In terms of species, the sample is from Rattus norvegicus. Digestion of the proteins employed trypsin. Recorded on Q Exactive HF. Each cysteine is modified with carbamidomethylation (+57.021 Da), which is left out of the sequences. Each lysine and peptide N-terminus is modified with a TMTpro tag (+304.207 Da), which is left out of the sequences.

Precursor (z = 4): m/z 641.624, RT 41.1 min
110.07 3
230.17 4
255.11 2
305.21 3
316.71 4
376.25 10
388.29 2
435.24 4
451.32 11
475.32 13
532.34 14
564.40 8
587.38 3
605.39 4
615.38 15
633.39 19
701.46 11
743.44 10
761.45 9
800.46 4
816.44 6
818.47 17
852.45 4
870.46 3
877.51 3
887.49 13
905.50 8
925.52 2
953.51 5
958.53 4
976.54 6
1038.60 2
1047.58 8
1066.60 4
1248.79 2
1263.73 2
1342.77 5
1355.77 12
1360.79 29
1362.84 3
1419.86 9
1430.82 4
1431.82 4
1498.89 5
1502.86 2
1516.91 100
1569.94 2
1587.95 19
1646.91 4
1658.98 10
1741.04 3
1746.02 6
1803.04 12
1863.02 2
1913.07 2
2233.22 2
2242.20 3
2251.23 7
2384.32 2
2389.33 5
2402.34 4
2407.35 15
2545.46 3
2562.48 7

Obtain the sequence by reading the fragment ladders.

Precursor at m/z 641.624 and 4+, hence neutral mass 2562.467 Da.

y ladder, starting at 19.018 for water plus a proton, read from the C-terminus:
y1 451.32: +432.30 = K(+304.21)
y2 564.40: +113.08 = L/I
y3 701.46: +137.06 = H
y5 1248.79: +547.33 = possibly D + K(+304.21) (order not shown)
y6 1362.84: +114.05 = N
y7 1419.86: +57.02 = G
y8 1516.91: +97.05 = P
y9 1587.95: +71.04 = A
y10 1658.98: +71.03 = A
y11 1746.02: +87.04 = S
y12 1803.04: +57.02 = G
From the final y ion to the full peptide (MH+): 760.43 = a stretch of undetermined residues

Start at 1.007 (a proton) and follow the b series from the N-terminus:
b1 376.25: +375.24 = A with the terminal +304.21
b2 475.32: +99.07 = V
b3 532.34: +57.02 = G
b4 633.39: +101.05 = T
b5 761.45: +128.06 = Q
b6 818.47: +57.02 = G
b7 905.50: +87.03 = S
b8 976.54: +71.04 = A
b9 1047.58: +71.04 = A
b(n) 1863.02: +815.44 = a stretch of undetermined residues
Taking water and the last b ion from MH+ leaves 682.44 = a stretch of undetermined residues

Result: AVGTQGSAAPGN[547.33 Da]HLK, incomplete where a mass is shown. I and L are not distinguished.

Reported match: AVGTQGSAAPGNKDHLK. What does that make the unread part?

Gap 547.33 -> K(+304.21)D (547.329)
The peptide's calculated mass is 2562.470 Da.

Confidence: 99%
Peak identities:
y1 +K: 451.32
y2 +L: 564.40
y3 +H: 701.46
y5 +KD: 1248.79
y6 +N: 1362.84
y7 +G: 1419.86
y8 +P: 1516.91
y9 +A: 1587.95
y10 +A: 1658.98
y11 +S: 1746.02
y12 +G: 1803.04
b1 +A: 376.25
b2 +V: 475.32
b3 +G: 532.34
b4 +T: 633.39
b5 +Q: 761.45
b6 +G: 818.47
b7 +S: 905.50
b8 +A: 976.54
b9 +A: 1047.58
b14: 1863.02
y8-H2O: 1498.89
y9-H2O: 1569.94
y13-H2O: 1913.07
b4-H2O: 615.38
b5-H2O: 743.44
b6-H2O: 800.46
b7-H2O: 887.49
b8-H2O: 958.53
a4: 605.39
a7: 877.51
int. PGNKDH: 953.51
imm H: 110.07
tag ion: 305.21